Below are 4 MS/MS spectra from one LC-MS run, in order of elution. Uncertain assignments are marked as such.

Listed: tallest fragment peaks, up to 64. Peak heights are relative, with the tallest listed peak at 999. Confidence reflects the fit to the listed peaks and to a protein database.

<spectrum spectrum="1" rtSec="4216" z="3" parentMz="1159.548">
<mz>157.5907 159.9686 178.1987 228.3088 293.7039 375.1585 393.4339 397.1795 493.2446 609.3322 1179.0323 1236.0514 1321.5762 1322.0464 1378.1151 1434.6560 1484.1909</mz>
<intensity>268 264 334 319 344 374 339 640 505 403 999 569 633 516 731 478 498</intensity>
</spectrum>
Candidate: NNPAIVIIGNNGQIHYDHQN(deam)DGASQALASC(cam)QR, 20%; alternatively NNPAIVIIGNN(deam)GQIHYDHQNDGASQALASC(cam)QR, 20%; alternatively another sequence or form, 60%
These differ only in where the modification sits.
Assigned peaks, assuming the first: 397.1795 (b4), 493.2446 (b5-NH3), 609.3322 (b6), 1179.0323 (y21^2+), 1236.0514 (y22^2+), 1321.5762 (y24^2+), 1378.1151 (y25^2+), 1434.6560 (y26^2+), 1484.1909 (y27^2+)

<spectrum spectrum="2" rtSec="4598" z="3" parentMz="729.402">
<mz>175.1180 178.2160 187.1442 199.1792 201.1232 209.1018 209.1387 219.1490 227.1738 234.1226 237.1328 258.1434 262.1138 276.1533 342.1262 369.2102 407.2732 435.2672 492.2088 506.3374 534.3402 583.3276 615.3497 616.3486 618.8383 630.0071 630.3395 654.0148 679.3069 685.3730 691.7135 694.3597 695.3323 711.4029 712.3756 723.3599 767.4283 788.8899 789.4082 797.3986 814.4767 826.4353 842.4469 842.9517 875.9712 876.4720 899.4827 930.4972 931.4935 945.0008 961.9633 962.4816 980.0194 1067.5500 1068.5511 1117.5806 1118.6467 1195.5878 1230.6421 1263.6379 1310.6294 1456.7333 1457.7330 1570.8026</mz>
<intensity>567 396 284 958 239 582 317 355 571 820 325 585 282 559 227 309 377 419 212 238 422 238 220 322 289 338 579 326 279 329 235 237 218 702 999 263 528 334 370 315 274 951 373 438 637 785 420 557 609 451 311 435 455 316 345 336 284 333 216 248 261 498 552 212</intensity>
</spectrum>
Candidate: LLAHVTLELQHYHQLLEK selected as M+1, 80%; alternatively LLAHVTLELQ(deam)HYHQLLEK, 5%
The extra dalton could be deamidation or an isotope peak.
Protein's organism: Homo sapiens
Assigned peaks, assuming the first: 199.1792 (a2), 227.1738 (b2), 258.1434 (y2-H2O), 276.1533 (y2), 407.2732 (a4), 435.2672 (b4), 506.3374 (a5), 534.3402 (b5), 630.0071 (y15^3+), 630.3395 (y15^3+ iso1), 767.4283 (y6), 826.4353 (y13^2+), 842.4469 (b14^2+), 842.9517 (b14^2+ iso1), 875.9712 (y14^2+), 876.4720 (y14^2+ iso1), 930.4972 (y7), 931.4935 (y7 iso1), 980.0194 (y16^2+), 1067.5500 (y8), 1068.5511 (y8 iso1), 1118.6467 (b10)

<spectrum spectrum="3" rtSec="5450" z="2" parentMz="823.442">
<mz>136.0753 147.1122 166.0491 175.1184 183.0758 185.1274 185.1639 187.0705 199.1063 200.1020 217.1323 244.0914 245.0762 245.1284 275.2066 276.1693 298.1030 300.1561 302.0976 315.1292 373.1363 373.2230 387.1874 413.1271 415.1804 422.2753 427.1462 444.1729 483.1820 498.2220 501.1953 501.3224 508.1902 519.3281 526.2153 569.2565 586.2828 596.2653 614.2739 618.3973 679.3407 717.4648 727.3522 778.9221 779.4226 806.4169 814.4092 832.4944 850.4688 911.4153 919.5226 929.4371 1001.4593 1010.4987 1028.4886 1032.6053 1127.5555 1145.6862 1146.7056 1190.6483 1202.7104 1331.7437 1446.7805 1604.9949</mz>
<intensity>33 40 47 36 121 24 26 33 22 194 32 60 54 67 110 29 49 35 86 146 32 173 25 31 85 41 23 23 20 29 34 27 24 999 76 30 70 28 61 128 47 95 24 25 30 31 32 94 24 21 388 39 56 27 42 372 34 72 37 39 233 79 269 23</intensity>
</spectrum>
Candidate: ENALE(cam)SLDVPFKVK, 25%; alternatively ENALSE(cam)LDVPFKVK, 15%; alternatively another sequence or form, 60%
Two adjacent residues could be the other way round.
Assigned peaks, assuming the first: 147.1122 (y1), 244.0914 (b2), 298.1030 (b3-NH3), 315.1292 (b3), 373.2230 (internal PFK), 387.1874 (internal LE(cam)S), 586.2828 (a5), 596.2653 (b5-H2O), 614.2739 (b5), 618.3973 (y5), 717.4648 (y6), 832.4944 (y7), 911.4153 (b8-H2O), 929.4371 (b8), 1028.4886 (b9), 1032.6053 (y9), 1331.7437 (y11)

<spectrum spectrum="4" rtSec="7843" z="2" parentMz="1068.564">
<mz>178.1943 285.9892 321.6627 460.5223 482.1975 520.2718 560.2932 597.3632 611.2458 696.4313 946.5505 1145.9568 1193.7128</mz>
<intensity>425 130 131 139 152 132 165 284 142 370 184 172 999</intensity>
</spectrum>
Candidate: VVREIVETERMYVQDLR selected as M+1, 30%; alternatively another sequence or form, 70%
Assigned peaks: 597.3632 (b5), 696.4313 (b6)

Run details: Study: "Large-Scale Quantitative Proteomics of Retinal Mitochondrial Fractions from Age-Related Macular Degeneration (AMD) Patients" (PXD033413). Species of origin: Homo sapiens. Experimental condition: material: retinal pigment epithelium, organelle-enriched fraction; clinical group: no AMD (Minnesota Grading System stage 1). Digested with trypsin. Instrument = Orbitrap Fusion Lumos.